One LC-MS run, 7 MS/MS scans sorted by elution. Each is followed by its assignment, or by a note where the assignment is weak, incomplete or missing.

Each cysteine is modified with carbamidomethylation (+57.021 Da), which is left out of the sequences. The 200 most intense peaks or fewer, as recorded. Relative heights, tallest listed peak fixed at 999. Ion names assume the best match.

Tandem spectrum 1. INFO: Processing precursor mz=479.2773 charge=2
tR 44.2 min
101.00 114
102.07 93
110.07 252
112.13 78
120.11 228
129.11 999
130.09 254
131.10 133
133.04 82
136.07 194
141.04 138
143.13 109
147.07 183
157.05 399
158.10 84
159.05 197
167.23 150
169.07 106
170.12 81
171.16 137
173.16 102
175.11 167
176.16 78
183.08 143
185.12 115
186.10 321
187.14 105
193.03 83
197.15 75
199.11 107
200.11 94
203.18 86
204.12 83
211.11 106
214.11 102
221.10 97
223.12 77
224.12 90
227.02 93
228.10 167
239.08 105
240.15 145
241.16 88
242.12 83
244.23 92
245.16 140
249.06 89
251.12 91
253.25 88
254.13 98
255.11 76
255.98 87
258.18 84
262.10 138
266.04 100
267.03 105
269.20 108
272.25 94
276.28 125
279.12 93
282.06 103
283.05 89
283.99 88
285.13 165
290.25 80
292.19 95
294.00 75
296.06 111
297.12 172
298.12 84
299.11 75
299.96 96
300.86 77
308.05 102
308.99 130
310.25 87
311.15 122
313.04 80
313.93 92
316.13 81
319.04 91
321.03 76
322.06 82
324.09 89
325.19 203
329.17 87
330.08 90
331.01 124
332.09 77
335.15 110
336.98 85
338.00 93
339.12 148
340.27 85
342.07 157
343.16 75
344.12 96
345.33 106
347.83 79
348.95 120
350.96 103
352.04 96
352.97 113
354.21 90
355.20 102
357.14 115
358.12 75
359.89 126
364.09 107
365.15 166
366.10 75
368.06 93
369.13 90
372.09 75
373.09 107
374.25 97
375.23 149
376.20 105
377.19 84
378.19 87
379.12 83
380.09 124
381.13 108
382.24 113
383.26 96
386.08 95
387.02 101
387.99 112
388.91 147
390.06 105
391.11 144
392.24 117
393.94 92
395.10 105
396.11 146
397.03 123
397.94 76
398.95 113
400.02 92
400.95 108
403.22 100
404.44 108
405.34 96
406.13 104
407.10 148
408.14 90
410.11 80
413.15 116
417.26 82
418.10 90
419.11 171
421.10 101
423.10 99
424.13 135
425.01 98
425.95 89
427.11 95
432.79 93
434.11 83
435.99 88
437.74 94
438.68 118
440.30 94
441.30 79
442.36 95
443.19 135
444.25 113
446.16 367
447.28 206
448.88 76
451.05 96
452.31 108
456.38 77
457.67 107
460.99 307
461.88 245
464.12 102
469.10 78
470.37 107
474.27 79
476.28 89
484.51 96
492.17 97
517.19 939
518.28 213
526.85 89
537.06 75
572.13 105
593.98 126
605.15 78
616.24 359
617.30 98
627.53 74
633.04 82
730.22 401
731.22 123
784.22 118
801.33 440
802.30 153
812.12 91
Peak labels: 175.11 = y1, 262.10 = y2, 375.23 = y3, 446.16 = y4, 517.19 = y5, 616.24 = y6, 730.22 = y7, 801.33 = y8, 228.10 = b3, 342.07 = b4, 324.09 = b4-H2O, 423.10 = b5-H2O, 129.11 = a2, 157.05 = b2 or y1-H2O, 470.37 = precursor-H2O²⁺, 518.28 = y5 13C, 617.30 = y6 13C, 731.22 = y7 13C, 802.30 = y8 13C
Best hit: GVANVAALSR
Reliability: secure, 99%
Modifications: none | Chemical formula: C40H72N14O13 | Error: -0.3 ppm | Explained intensity: 22% | Stretches of unproven order: G1-V2

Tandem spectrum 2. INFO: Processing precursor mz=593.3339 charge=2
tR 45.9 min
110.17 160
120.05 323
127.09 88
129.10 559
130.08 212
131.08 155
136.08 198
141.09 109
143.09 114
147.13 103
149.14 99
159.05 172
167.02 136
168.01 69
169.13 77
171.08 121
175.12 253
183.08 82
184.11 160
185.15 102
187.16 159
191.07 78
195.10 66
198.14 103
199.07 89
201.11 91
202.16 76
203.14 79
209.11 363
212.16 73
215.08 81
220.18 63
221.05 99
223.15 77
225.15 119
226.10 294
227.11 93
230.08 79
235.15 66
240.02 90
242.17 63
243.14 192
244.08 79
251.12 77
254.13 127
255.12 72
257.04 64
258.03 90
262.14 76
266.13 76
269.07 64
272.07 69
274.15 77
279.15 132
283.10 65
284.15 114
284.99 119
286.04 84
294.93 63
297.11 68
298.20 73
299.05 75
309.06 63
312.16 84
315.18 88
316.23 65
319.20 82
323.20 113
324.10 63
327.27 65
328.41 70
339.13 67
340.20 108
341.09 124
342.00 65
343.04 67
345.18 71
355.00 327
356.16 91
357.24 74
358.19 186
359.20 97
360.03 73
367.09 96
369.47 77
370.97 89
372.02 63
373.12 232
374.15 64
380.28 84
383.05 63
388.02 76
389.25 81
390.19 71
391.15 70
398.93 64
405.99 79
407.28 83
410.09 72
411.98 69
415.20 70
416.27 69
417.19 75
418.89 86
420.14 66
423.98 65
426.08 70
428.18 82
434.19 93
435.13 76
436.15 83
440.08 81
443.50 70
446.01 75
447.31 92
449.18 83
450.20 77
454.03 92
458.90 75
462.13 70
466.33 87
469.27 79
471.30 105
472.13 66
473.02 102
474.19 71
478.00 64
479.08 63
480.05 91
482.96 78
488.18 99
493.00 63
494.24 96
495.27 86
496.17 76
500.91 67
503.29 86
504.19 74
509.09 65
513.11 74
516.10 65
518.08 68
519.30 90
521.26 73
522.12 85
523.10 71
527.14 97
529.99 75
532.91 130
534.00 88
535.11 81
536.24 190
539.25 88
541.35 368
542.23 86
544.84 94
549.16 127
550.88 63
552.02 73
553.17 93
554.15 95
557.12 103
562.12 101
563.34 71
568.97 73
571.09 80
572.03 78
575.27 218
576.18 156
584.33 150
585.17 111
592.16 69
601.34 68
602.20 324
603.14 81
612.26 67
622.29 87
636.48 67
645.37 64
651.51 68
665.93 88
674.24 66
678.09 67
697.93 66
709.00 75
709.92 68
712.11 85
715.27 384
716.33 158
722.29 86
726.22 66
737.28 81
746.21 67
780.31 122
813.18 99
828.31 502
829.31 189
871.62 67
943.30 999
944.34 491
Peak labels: 175.12 = y1, 274.15 = y2, 373.12 = y3, 488.18 = y4, 602.20 = y5, 715.27 = y6, 828.31 = y7, 943.30 = y8, 243.14 = b2, 813.18 = b7, 355.00 = y3-H2O, 226.10 = b2-NH3, 341.09 = b3-NH3, 454.03 = b4-NH3, 215.08 = a2, 358.19 = b3 or y6²⁺, 356.16 = y3-H2O 13C, 374.15 = y3 13C, 603.14 = y5 13C, 716.33 = y6 13C, 829.31 = y7 13C, 944.34 = y8 13C
Best hit: NKDLINDVVR
Reliability: secure, 99%
Modifications: none | Chemical formula: C50H88N16O17 | Error: +1.6 ppm | Explained intensity: 24% | Stretches of unproven order: N1-K2

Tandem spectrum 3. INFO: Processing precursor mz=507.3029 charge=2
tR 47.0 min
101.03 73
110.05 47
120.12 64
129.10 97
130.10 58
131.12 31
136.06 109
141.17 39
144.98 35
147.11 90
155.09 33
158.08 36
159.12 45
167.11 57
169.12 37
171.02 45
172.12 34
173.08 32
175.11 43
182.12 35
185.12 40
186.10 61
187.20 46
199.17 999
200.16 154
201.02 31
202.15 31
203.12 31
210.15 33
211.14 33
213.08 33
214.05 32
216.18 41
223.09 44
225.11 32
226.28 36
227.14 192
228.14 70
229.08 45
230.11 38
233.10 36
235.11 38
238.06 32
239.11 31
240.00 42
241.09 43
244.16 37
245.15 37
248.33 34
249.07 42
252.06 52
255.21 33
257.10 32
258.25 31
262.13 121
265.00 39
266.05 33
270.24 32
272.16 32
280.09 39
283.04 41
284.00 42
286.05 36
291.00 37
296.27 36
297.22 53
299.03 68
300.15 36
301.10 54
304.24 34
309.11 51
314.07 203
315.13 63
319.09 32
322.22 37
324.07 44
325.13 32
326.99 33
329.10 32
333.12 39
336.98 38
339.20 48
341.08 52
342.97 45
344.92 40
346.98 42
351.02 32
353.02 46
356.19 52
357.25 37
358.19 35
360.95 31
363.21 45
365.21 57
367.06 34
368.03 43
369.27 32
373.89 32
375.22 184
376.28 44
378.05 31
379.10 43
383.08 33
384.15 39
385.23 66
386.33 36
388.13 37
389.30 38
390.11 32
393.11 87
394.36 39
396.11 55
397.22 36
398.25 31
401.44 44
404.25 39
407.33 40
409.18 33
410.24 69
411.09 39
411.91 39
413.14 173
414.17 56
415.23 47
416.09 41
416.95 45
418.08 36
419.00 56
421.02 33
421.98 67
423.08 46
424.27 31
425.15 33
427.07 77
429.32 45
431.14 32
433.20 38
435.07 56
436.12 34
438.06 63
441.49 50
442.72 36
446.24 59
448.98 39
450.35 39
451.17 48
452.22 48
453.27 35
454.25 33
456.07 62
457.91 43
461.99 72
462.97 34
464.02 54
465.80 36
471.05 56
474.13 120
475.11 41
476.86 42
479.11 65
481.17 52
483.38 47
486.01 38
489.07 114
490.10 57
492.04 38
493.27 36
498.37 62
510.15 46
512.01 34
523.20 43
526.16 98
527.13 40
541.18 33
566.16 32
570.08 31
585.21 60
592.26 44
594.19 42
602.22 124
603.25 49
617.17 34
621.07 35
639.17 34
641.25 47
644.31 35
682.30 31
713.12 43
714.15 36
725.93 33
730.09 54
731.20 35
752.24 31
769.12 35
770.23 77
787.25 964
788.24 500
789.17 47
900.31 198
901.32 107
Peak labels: 147.11 = y1, 262.13 = y2, 375.22 = y3, 474.13 = y4, 602.22 = y5, 787.25 = y7, 900.31 = y8, 227.14 = b2, 129.10 = y1-H2O, 199.17 = a2, 376.28 = y3 13C, 475.11 = y4 13C, 603.25 = y5 13C, 788.24 = y7 13C, 901.32 = y8 13C
Best hit: ILGQQVLDK
Reliability: uncertain, 50%
Not ruled out: IIGQQVLDK, uncertain, 50%

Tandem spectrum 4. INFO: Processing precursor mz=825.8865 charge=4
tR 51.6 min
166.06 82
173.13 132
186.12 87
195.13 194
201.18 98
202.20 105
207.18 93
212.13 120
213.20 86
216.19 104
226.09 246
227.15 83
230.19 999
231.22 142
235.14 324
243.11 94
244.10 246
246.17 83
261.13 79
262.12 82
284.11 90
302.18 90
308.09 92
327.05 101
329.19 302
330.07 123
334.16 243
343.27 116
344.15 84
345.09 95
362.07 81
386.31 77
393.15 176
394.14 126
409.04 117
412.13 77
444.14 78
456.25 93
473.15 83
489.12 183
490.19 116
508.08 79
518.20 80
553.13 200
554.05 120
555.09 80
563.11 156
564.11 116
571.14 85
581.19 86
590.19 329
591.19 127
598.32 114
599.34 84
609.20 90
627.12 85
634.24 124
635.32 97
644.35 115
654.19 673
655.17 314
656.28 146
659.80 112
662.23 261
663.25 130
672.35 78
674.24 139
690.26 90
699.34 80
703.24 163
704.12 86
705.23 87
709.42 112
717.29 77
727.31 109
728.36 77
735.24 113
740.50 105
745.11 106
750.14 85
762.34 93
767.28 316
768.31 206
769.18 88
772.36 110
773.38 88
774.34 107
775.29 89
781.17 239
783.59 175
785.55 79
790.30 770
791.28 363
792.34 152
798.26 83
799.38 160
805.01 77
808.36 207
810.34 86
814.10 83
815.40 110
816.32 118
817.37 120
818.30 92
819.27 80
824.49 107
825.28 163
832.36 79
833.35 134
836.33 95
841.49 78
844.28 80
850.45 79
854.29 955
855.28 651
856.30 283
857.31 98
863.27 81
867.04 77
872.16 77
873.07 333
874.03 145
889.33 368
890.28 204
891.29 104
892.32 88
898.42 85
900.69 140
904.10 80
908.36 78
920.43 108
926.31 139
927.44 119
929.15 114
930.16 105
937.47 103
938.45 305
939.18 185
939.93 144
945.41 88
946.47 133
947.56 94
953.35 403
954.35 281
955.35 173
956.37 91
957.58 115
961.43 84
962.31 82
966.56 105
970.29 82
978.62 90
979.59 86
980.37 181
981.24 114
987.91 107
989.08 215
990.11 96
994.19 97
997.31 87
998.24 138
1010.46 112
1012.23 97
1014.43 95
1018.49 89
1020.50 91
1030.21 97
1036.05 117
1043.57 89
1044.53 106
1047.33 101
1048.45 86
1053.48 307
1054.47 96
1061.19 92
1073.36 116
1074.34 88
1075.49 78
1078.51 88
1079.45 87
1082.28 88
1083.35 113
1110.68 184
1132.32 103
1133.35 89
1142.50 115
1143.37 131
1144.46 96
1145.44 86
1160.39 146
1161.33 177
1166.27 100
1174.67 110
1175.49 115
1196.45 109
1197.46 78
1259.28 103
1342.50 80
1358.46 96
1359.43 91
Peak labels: 246.17 = y2, 393.15 = y3, 553.13 = y4, 654.19 = y5, 767.28 = y6, 854.29 = y7, 953.35 = y8, 1196.45 = y10, 329.19 = b3, 563.11 = b5, 662.23 = b6, 926.31 = b8, 1073.36 = b9, 1160.39 = b10, 1358.46 = b12, 873.07 = b15²⁺, 938.45 = b16²⁺, 989.08 = b17²⁺, 1053.48 = b18²⁺, 1174.67 = b20²⁺, 836.33 = y7-H2O, 808.36 = b14²⁺ or b7-NH3, 655.17 = y5 13C, 663.25 = b6 13C, 855.28 = y7 13C, 954.35 = y8 13C, 1074.34 = b9 13C, 1197.46 = y10 13C, 1359.43 = b12 13C
Best hit: TQVPHVYTM[+15.9949]SPTKEEMTQNEVSITCM[+15.9949]VK
Reliability: secure, 98%
Modifications: oxidation on M9 and oxidation on M26 | Chemical formula: C138H226N36O49S4 | Error: -0.4 ppm | Explained intensity: 26% | Stretches of unproven order: T1-V3, P4-H5, Y7-T8, P11-T12, K13-E15, N19-E20, V27-K28

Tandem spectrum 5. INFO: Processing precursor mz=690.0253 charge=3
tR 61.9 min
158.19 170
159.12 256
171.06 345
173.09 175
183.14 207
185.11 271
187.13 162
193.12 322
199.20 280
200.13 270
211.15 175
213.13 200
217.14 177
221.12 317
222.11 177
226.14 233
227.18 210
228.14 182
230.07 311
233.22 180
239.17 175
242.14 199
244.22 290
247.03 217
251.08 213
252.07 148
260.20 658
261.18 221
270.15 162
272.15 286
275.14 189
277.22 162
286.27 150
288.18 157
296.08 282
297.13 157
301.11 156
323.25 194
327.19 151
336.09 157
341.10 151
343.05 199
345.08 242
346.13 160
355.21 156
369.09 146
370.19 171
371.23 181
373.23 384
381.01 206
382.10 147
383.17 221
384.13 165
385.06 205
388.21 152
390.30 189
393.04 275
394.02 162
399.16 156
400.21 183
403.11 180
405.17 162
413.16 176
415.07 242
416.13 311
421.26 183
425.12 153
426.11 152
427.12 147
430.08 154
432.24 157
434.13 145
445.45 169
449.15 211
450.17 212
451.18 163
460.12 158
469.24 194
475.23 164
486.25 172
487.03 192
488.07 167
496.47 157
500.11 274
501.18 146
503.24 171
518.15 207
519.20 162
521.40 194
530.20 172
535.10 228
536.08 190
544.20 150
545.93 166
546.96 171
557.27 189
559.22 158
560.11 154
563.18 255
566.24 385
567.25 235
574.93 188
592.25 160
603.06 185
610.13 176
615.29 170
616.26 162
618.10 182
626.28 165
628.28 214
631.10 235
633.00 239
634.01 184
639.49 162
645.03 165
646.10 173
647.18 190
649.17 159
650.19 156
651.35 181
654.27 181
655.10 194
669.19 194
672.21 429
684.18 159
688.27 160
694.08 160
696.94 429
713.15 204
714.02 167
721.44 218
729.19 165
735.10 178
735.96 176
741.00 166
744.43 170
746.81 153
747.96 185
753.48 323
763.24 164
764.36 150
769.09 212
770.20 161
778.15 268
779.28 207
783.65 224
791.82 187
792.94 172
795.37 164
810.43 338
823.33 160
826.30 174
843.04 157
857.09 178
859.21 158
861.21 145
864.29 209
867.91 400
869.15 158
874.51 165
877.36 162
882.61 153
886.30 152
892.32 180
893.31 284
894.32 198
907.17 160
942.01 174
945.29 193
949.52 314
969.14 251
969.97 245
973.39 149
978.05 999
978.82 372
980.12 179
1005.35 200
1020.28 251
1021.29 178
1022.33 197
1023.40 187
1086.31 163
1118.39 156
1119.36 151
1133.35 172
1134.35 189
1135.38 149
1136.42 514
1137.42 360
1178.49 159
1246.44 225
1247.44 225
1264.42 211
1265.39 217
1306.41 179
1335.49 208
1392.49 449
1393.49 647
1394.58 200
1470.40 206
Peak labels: 260.20 = y2, 373.23 = y3, 486.25 = y4, 893.31 = y7, 1022.33 = y8, 1136.42 = y9, 633.00 = y10²⁺, 1335.49 = y11, 1392.49 = y12, 696.94 = y12²⁺, 753.48 = y13²⁺, 810.43 = y14²⁺, 867.91 = y15²⁺, 949.52 = y16²⁺, 978.05 = y17²⁺, 171.06 = b2, 449.15 = b4, 563.18 = b5, 791.82 = b14²⁺, 894.32 = y7 13C, 1137.42 = y9 13C
Best hit: IGYDNIGAKNEDEYLLLK
Reliability: secure, 99%
Modifications: none | Chemical formula: C93H146N22O31 | Error: +0.8 ppm | Explained intensity: 18% | Stretches of unproven order: D12-Y14, L17-K18

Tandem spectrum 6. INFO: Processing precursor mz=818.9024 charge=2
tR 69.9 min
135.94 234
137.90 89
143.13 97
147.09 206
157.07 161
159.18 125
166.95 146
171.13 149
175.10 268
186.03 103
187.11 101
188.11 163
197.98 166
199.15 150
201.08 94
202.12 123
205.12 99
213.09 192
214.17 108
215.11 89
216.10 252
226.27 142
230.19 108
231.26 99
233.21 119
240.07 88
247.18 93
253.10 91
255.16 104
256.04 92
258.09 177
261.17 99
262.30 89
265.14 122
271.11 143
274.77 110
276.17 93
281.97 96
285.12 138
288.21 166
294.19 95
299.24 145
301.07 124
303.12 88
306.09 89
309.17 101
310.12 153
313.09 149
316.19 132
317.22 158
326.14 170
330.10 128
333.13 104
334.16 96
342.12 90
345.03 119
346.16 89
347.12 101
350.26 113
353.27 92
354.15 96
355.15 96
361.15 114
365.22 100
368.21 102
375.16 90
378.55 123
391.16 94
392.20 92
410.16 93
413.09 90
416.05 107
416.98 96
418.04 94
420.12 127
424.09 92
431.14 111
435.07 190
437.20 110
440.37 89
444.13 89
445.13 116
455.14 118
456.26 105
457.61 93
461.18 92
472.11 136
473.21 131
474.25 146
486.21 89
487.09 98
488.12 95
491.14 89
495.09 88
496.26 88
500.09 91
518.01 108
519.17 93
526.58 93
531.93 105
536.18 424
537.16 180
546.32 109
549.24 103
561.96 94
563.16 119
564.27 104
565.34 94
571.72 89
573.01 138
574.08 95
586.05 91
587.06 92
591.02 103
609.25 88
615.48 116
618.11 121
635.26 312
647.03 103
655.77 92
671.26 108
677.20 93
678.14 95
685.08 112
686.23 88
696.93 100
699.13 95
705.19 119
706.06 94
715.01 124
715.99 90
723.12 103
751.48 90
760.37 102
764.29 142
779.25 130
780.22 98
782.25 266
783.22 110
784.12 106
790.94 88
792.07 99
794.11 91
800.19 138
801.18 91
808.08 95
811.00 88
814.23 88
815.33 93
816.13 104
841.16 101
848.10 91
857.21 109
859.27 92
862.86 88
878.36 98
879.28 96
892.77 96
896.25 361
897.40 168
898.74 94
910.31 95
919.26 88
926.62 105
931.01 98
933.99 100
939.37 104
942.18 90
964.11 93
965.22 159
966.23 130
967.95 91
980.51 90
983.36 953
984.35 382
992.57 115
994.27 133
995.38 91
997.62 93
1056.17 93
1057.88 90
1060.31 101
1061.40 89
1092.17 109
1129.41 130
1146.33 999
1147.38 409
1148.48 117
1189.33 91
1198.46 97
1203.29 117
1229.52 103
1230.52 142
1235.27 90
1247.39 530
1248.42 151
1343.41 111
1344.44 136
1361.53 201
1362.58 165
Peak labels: 435.07 = y3, 536.18 = y4, 635.26 = y5, 782.25 = y6, 896.25 = y7, 983.36 = y8, 1146.33 = y9, 1247.39 = y10, 1361.53 = y11, 491.14 = b5, 175.10 = y1 or b2, 135.94 = imm(Y), 537.16 = y4 13C, 783.22 = y6 13C, 897.40 = y7 13C, 984.35 = y8 13C, 1147.38 = y9 13C, 1248.42 = y10 13C, 1362.58 = y11 13C
Best hit: SSTNTYSNFVTFIR
Reliability: secure, 99%
Modifications: none | Chemical formula: C73H109N19O24 | Error: +0.6 ppm | Explained intensity: 24% | Stretches of unproven order: S1-T3, F12-R14

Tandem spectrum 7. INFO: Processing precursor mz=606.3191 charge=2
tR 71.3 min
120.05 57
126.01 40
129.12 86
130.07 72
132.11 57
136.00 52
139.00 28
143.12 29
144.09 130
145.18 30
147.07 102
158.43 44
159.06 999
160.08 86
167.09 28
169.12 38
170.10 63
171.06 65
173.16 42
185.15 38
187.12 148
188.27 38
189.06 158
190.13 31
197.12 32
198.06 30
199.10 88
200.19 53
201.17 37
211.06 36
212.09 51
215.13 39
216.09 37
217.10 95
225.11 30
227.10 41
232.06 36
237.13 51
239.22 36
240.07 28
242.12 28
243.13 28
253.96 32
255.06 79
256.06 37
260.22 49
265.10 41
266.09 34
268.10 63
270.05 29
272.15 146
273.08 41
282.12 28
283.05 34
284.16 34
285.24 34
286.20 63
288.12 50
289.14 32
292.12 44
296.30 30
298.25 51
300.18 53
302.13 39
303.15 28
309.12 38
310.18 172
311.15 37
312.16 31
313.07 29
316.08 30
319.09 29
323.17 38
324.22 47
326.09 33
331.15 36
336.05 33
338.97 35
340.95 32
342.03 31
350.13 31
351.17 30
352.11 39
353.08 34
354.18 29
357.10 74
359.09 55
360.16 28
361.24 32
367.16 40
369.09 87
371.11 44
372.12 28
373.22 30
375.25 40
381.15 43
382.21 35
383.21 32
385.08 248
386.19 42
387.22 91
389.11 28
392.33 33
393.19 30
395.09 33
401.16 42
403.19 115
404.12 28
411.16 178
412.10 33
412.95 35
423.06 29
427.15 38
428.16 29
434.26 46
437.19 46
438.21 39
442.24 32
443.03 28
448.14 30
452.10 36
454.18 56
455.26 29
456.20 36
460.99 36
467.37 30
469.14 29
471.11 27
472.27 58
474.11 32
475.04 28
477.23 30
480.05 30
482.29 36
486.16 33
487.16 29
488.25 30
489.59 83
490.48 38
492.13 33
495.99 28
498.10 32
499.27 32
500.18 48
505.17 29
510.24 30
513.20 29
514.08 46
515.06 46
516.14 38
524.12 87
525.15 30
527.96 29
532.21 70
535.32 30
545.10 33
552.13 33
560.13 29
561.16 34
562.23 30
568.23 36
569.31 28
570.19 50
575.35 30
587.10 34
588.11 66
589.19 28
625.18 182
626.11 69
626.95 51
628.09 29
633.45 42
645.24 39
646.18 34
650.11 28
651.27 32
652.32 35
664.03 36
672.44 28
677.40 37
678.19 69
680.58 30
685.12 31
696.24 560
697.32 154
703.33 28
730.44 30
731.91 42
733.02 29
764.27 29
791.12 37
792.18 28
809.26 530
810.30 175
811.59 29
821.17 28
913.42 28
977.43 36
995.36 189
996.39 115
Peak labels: 147.07 = y1, 310.18 = y2, 411.16 = y3, 524.12 = y4, 625.18 = y5, 696.24 = y6, 809.26 = y7, 995.36 = y8, 217.10 = b2, 403.19 = b3, 129.12 = y1-H2O, 199.10 = b2-H2O, 385.08 = b3-H2O, 189.06 = a2, 136.00 = imm(Y), 159.06 = imm(W), 386.19 = b3-H2O 13C, 404.12 = b3 13C, 412.10 = y3 13C, 525.15 = y4 13C, 626.11 = y5 13C, 697.32 = y6 13C, 810.30 = y7 13C, 996.39 = y8 13C
Best hit: DTWLATLTYK
Reliability: secure, 99%
Modifications: none | Chemical formula: C57H86N12O17 | Error: +0.2 ppm | Explained intensity: 39% | Stretches of unproven order: D1-T2

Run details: Source organism: Plasmodium berghei ANKA. The study examines how the guanylyl cyclase GCα is regulated in Plasmodium berghei, identifying membrane cofactors UGO and SLF needed for schizont egress and gametocyte stimulation. Co-immunoprecipitations from purified gametocytes were analysed by mass spectrometry to find GCα interaction partners. Co-immunoprecipitation from purified gametocytes, on-bead trypsin digestion; nanoLC (Easy nLC1200) ESI-MS/MS on Orbitrap Fusion Lumos, data-dependent acquisition, MS1 at 120000 resolution, 3 s cycle. The sample: strain: ANKA; material: purified gametocytes; extract: co-immunoprecipitation, on-bead trypsin digest. Proteolysis: trypsin. MS used: Orbitrap Fusion Lumos. The fragment scans are low resolution (about ±0.5 m/z).